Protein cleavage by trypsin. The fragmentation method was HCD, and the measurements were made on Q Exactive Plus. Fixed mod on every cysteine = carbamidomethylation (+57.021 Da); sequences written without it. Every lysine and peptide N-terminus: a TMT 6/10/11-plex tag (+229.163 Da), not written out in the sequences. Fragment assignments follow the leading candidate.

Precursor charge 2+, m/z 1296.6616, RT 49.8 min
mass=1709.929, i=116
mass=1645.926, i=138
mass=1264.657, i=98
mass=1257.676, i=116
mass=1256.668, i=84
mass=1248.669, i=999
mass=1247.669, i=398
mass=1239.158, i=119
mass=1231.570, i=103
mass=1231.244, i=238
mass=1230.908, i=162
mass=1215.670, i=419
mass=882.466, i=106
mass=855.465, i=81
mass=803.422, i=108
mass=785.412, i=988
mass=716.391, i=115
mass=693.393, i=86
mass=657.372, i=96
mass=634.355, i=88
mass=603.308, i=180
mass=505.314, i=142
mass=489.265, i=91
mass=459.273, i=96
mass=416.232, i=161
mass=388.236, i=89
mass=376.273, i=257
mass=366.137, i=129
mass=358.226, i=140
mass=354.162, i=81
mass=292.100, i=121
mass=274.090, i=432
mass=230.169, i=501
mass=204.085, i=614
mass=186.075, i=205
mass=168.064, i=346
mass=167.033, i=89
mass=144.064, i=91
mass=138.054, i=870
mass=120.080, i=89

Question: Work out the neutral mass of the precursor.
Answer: Evaluating 2 × (m/z − 1.00728) gives 2591.309 Da.

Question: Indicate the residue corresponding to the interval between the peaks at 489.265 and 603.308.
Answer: The gap is 114.043, which matches asparagine (N), residue mass 114.043.

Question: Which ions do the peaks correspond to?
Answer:
- 376.273: y1 +K
- 505.314: y2 +E
- 634.355: y3 +E
- 1709.929: y14
- 855.465: y14 2+
- 358.226: b1 +Q
- 489.265: b2 +M
- 603.308: b3 +N
- 716.391: b4 +L
- 1645.926: y14-CH4SO
- 785.412: b5-H3PO4
- 882.466: b6-H3PO4
- 1247.669: precursor-H3PO4 2+
- 1264.657: precursor-CH4SO 2+
- 230.169: cleaved tag

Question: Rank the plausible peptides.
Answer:
1. QMNLS[Phospho]PPPAGPVIM[Oxidation]SIEEK (0.95)

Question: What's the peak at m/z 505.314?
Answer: m/z 505.314 corresponds to y2, i.e. the last 2 residues (EK), charge 1+.

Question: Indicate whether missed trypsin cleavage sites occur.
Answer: No missed sites.

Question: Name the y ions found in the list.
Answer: y1, y2, y3 and y14.

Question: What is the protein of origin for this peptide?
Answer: Pabpn1 protein (pabpn1, Q6NUT4), residues 74 to 92.